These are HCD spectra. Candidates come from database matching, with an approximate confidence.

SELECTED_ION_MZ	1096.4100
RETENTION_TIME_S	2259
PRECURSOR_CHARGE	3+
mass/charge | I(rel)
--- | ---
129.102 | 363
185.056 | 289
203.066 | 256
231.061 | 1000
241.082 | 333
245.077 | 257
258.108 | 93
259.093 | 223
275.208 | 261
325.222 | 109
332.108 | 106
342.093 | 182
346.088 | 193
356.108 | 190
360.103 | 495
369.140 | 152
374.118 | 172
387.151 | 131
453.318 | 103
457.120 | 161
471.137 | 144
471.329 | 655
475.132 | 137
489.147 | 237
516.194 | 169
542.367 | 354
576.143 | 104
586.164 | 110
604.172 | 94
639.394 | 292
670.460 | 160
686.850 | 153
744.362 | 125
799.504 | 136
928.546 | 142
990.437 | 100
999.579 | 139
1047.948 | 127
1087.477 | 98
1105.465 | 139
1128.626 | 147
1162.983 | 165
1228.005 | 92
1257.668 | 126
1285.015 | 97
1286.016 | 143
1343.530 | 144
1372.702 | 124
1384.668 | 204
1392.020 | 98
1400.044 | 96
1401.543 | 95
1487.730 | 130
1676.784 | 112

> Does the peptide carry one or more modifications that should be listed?
No reportable modification.

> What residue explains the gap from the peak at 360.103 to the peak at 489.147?
Gap of 129.044 observed, consistent with residue mass 129.043 for glutamate (E).

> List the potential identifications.
DDEEDDDEDDDDDDFDDEEAEEKAPVKK
Estimated probability: 0.99
Lower-ranked matches: none in contention

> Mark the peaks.
y2 (275.208), y4 (471.329), y5 (542.367), y6 (670.460), y7 (799.504), y8 (928.546), y9 (999.579), y10 (1128.626), y11 (1257.668), y12 (1372.702), y12^2 (686.850), y13 (1487.730), y13^2 (744.362), y17^2 (990.437), y18^2 (1047.948), y19^2 (1105.465), y20^2 (1162.983), y22^2 (1285.015), y24^2 (1400.044), b2 (231.061), b3 (360.103), b4 (489.147), b5 (604.172), y1-H2O (129.102), y4-H2O (453.318), b3-H2O (342.093), b4-H2O (471.137), b5-H2O (586.164), a2 (203.066), a3 (332.108), int EE-H2O (241.082), int DE (245.077), int EE (259.093), int PVK (325.222), int DDD (346.088), int DEE-H2O (356.108), int DEE (374.118), int EDDD (475.132)